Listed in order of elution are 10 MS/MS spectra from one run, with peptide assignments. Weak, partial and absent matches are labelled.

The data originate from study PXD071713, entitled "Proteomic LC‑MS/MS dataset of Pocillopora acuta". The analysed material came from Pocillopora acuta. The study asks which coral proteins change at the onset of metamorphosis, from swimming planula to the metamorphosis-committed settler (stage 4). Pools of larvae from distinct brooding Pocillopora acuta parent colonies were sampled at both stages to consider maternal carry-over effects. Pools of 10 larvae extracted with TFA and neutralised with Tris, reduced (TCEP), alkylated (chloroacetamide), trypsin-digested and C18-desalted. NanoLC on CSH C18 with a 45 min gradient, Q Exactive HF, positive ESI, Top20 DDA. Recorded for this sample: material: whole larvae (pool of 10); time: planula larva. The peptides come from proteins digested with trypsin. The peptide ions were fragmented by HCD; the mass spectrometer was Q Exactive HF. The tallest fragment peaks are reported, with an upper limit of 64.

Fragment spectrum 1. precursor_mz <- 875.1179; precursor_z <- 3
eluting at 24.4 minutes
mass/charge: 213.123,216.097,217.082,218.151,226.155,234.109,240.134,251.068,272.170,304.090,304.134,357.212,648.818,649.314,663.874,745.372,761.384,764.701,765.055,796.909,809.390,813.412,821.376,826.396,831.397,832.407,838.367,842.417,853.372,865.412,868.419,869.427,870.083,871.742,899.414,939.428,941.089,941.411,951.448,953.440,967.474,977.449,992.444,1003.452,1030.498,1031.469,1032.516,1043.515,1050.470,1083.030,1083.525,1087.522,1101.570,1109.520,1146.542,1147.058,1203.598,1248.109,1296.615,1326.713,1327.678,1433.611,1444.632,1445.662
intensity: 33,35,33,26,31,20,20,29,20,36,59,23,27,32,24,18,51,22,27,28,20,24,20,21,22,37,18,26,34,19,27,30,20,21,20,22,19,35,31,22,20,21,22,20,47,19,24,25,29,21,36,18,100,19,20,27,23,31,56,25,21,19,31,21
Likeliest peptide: KGPEEFKVDEHPKPDSTIEQLAK selected as M+1 [long shot]
Assignments: {"y2": 218.151, "b11²⁺": 648.818, "b11²⁺ isotope": 649.314, "y12²⁺": 663.874, "b13²⁺": 761.384, "y14²⁺": 796.909, "b9": 1030.498, "y18-H2O²⁺": 1032.516, "y10": 1101.570, "b20²⁺": 1146.542, "b11": 1296.615, "y12": 1326.713}

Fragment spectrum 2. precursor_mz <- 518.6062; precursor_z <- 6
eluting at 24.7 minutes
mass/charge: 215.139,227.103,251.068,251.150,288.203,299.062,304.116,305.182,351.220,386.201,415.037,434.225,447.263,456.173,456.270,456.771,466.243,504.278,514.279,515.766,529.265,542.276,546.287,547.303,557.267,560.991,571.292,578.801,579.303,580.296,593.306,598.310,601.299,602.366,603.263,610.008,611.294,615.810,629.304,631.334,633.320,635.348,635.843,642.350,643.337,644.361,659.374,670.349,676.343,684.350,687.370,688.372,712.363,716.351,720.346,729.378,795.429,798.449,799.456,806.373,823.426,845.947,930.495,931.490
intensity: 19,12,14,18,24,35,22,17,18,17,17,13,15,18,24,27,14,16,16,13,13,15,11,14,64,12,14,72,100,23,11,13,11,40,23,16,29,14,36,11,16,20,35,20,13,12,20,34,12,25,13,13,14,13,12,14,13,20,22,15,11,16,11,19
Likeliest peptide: TINHLEHNNQTLTSDKNRLTVELESAK selected as M+1 [very likely]
Theoretical neutral mass: 3104.5851 Da; Bonds covered: 9 of 26; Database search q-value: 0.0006
Assignments: {"b2": 215.139, "y3": 305.182, "y4": 434.225, "b4": 466.243, "y5": 547.303, "b10²⁺": 601.299, "y6": 676.343, "y14²⁺": 795.429, "y15²⁺": 845.947}

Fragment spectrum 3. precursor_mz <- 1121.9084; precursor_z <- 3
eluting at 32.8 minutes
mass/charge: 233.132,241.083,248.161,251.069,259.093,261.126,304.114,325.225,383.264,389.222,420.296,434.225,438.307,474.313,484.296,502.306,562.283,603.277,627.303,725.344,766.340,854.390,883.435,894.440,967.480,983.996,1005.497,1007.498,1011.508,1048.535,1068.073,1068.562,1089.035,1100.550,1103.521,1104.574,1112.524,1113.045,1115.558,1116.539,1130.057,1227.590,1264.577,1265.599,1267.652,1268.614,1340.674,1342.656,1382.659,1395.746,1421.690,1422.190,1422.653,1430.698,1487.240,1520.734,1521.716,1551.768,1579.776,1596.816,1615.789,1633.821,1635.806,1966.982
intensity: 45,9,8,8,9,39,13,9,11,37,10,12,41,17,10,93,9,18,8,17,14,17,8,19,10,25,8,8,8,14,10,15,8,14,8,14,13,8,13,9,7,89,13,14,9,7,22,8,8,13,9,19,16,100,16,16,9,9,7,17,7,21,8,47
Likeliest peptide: M[Oxidation]LKIPYENVYKPGTDQKLPYIEYQGETK selected as M+2 [near certain]
Theoretical neutral mass: 3360.6952 Da; Bonds covered: 16 of 27; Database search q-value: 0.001
Assignments: {"a2": 233.132, "y2": 248.161, "b2": 261.126, "b3-CH4SO": 325.225, "b3": 389.222, "y4": 434.225, "b4-CH4SO": 438.307, "a4": 474.313, "b4-H2O": 484.296, "b4": 502.306, "y5": 562.283, "internal PYENV": 603.277, "y6": 725.344, "internal PYENVY": 766.340, "y7": 854.390, "b15²⁺": 883.435, "y8": 967.480, "y17²⁺": 983.996, "b8": 1005.497, "b17²⁺": 1011.508, "b18²⁺": 1068.073, "b9": 1104.574, "y9-H2O": 1112.524, "parent-NH3³⁺": 1115.558, "y10": 1227.590, "b10": 1267.652, "y11": 1340.674, "b11": 1395.746, "y24-H2O²⁺": 1421.690, "y24-NH3²⁺": 1422.190, "y24²⁺": 1430.698, "y25²⁺": 1487.240, "y13-NH3": 1579.776, "y13": 1596.816, "b14-NH3": 1633.821, "y17": 1966.982}

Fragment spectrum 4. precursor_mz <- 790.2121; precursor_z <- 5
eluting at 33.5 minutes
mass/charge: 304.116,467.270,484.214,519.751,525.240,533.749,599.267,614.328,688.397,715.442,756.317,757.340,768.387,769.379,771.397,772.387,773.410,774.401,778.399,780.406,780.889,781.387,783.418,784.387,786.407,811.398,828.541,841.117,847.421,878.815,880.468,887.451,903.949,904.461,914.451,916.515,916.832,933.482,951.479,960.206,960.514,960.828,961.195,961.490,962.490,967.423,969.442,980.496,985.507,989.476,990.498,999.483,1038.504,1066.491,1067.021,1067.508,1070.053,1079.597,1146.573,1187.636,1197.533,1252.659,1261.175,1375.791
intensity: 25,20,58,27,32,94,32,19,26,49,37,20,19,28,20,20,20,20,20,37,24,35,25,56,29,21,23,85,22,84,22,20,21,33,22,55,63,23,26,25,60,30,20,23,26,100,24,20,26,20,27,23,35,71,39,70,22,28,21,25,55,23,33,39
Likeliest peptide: NGDRPESPNVMIIFTDGGTHKSSKPYSTVLPTLEKK selected as M+3 [very likely]
Theoretical neutral mass: 3943.0150 Da; Bonds covered: 10 of 35; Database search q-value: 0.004
Assignments: {"b9²⁺": 484.214, "b10-NH3²⁺": 525.240, "b10²⁺": 533.749, "b11²⁺": 599.267, "y12²⁺": 688.397, "y6": 715.442, "b7": 756.317, "y23³⁺": 841.117, "y24³⁺": 878.815, "y25³⁺": 916.515, "b9": 967.423, "a10": 1038.504, "b10": 1066.491, "y20²⁺": 1079.597, "y22²⁺": 1187.636, "b11": 1197.533, "y23-NH3²⁺": 1252.659, "y23²⁺": 1261.175, "y12": 1375.791}

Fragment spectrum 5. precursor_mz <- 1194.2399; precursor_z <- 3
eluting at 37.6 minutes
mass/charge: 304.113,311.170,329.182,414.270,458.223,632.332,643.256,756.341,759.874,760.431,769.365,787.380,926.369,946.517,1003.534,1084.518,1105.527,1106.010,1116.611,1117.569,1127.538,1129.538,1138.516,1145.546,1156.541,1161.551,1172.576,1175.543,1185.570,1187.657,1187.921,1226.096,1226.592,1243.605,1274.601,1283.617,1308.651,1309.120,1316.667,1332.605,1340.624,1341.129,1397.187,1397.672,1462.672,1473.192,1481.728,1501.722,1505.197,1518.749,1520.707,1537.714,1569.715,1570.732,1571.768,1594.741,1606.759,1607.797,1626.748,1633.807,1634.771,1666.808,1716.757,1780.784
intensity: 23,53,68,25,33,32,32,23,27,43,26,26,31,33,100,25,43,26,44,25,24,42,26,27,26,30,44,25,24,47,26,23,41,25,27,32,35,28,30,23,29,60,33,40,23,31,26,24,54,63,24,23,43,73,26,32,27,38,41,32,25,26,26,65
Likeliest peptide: ISQLESELNDLQSKDM[Oxidation]VDSDEALGWKNEITR selected as M+1 [very likely]
Theoretical neutral mass: 3578.7046 Da; Bonds covered: 16 of 30; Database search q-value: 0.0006
Assignments: {"b3-H2O": 311.170, "b3": 329.182, "internal SQLE": 458.223, "y5": 632.332, "y13²⁺": 759.874, "y6": 760.431, "b7-H2O": 769.365, "b7": 787.380, "y7": 946.517, "y8": 1003.534, "y28³⁺": 1084.518, "y19²⁺": 1105.527, "y9": 1116.611, "b10": 1129.538, "parent-CH4SO³⁺": 1172.576, "y10": 1187.657, "parent-H2O³⁺": 1187.921, "y21²⁺": 1226.096, "y21²⁺ isotope": 1226.592, "y22-H2O²⁺": 1274.601, "y22²⁺": 1283.617, "b24-NH3²⁺": 1309.120, "y23²⁺": 1340.624, "y23²⁺ isotope": 1341.129, "y24²⁺": 1397.187, "y13-NH3": 1501.722, "y26²⁺": 1505.197, "y13": 1518.749, "y27²⁺": 1569.715, "y14": 1633.807}

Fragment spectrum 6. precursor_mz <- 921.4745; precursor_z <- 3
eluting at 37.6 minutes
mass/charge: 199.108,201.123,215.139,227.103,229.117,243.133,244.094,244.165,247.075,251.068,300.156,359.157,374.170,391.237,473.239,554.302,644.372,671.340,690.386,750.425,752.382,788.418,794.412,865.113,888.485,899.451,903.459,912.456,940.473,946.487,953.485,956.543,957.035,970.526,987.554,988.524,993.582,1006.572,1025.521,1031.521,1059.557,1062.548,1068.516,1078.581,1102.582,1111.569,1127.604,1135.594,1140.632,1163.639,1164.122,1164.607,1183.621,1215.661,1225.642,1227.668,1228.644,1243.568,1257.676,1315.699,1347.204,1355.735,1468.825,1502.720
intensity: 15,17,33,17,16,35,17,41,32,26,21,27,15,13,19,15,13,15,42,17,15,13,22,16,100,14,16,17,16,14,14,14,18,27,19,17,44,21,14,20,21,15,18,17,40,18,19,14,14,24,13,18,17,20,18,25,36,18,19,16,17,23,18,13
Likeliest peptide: MDSTANEVESVKIQSFPTLKYFPK selected as M+3 [very likely]
Theoretical neutral mass: 2758.3888 Da; Bonds covered: 11 of 23; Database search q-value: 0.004
Assignments: {"y2": 244.165, "b2": 247.075, "y3": 391.237, "y4": 554.302, "y16²⁺": 956.543, "y8": 993.582, "y19²⁺": 1127.604, "y9": 1140.632, "y10": 1227.668, "y11": 1355.735, "y12": 1468.825}

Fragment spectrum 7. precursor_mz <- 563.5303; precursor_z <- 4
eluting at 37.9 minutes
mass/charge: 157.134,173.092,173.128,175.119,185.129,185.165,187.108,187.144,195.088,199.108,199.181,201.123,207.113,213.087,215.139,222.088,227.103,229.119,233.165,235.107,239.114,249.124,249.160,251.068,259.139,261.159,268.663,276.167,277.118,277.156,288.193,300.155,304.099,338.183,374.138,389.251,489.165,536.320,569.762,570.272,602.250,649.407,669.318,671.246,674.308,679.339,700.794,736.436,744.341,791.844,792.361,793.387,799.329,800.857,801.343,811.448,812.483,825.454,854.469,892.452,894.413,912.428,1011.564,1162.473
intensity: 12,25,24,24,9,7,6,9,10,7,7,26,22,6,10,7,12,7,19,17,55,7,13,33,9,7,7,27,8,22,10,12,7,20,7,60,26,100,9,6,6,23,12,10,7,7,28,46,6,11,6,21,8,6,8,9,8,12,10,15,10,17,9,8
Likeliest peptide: THVDCDKLPEM[+15.9949]DLSLFITR selected as M+2 [very likely]
Assignments: {"internal LS-CO": 173.128, "y1": 175.119, "internal IT-CO": 187.144, "internal PE-CO": 199.108, "internal LS": 201.123, "internal IT": 215.139, "internal PE": 227.103, "internal DL": 229.119, "internal LF-CO": 233.165, "b2": 239.114, "y2-NH3": 259.139, "internal LF": 261.159, "y4²⁺": 268.663, "y2": 276.167, "b3": 338.183, "internal PEM[+15.9949]": 374.138, "y3": 389.251, "internal PEM[+15.9949]D": 489.165, "y4": 536.320, "b10²⁺": 569.762, "internal PEM[+15.9949]DL": 602.250, "y5": 649.407, "b6": 671.246, "b12²⁺": 700.794, "y6": 736.436, "b14-H2O²⁺": 791.844, "b14²⁺": 800.857, "b8-H2O": 894.413, "b8": 912.428}

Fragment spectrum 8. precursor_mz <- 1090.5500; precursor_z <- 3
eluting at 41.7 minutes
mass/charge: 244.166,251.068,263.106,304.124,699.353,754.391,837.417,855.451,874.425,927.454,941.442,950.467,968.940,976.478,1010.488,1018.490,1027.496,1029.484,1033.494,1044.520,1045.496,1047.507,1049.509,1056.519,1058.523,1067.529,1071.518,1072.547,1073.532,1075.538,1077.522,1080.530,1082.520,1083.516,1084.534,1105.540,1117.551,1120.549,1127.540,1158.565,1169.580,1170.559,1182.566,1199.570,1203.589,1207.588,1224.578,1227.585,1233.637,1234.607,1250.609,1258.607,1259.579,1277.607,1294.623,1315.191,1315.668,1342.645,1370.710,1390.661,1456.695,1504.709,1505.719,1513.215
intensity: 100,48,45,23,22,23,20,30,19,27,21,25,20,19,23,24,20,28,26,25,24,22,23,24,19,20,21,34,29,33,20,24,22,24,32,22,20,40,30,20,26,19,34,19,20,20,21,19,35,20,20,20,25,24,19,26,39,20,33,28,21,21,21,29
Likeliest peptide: NKGHGFITPDDGGKDIFVHISDIEGEFVPK selected as M+1 [very likely]
Theoretical neutral mass: 3267.6200 Da; Bonds covered: 8 of 29; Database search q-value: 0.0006
Assignments: {"y2": 244.166, "b7": 754.391, "b8": 855.451, "b18-NH3²⁺": 941.442, "b19²⁺": 1018.490, "b10-H2O": 1049.509, "b10": 1067.529, "parent-NH3³⁺": 1084.534, "y10": 1120.549, "b11": 1182.566, "y22²⁺": 1207.588, "y11": 1233.637, "y12": 1370.710, "b28-NH3²⁺": 1504.709, "b28²⁺": 1513.215}

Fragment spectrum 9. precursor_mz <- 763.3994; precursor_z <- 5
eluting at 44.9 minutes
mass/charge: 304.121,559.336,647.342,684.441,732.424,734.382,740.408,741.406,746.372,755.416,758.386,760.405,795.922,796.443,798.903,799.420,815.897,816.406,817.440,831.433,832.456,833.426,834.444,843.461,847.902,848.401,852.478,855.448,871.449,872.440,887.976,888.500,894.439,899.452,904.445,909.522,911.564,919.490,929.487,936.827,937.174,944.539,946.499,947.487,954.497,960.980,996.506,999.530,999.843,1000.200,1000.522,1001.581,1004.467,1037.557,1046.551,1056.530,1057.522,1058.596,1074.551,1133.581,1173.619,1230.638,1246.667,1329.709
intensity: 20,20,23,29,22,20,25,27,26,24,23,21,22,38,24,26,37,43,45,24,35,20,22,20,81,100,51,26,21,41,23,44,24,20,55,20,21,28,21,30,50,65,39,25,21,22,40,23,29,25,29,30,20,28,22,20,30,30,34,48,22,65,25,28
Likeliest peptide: SISGEDLLGMPTAQLHKAEVAVYAVGVQEGLADADKK selected as M+2 [very likely]
Theoretical neutral mass: 3809.9510 Da; Bonds covered: 10 of 36; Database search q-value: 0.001
Assignments: {"y6": 647.342, "y8": 817.440, "b9": 872.440, "y27³⁺": 936.827, "y9": 946.499, "y29³⁺": 999.530, "y10-H2O": 1056.530, "y10-NH3": 1057.522, "y10": 1074.551, "y11": 1173.619, "y12": 1230.638, "y13": 1329.709}

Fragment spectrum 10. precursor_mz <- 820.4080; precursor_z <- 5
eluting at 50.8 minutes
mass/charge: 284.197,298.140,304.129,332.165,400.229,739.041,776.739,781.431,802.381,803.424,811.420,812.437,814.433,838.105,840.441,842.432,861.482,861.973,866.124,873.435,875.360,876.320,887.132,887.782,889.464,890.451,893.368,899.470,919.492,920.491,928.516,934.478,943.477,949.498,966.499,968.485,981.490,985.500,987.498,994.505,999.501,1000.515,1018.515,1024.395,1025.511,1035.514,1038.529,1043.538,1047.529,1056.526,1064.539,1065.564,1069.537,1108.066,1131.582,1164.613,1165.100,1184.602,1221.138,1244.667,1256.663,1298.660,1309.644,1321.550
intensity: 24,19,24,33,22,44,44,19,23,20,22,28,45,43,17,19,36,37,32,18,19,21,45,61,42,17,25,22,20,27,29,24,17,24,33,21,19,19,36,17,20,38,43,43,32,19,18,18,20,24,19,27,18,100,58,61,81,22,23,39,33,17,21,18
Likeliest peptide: SVGADNYDAMLDSVM[Oxidation]ALISQYDVGRDKTHFSIVTYAK selected as M+1 [very likely]
Theoretical neutral mass: 4095.9558 Da; Bonds covered: 14 of 36; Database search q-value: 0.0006
Assignments: {"internal M[Oxidation]AL": 332.165, "internal RDK": 400.229, "y19³⁺": 739.041, "y20³⁺": 776.739, "y7": 781.431, "y14-NH3²⁺": 803.424, "y21³⁺": 814.433, "y22³⁺": 838.105, "y15²⁺": 861.482, "b9-H2O": 875.360, "b9-NH3": 876.320, "y23³⁺": 887.132, "b9": 893.368, "y8": 928.516, "y26³⁺": 987.498, "y17²⁺": 1000.515, "b10": 1024.395, "y18²⁺": 1064.539, "y9": 1065.564, "y19²⁺": 1108.066, "y20²⁺": 1164.613, "y21²⁺": 1221.138, "y22²⁺": 1256.663, "b13-H2O": 1321.550}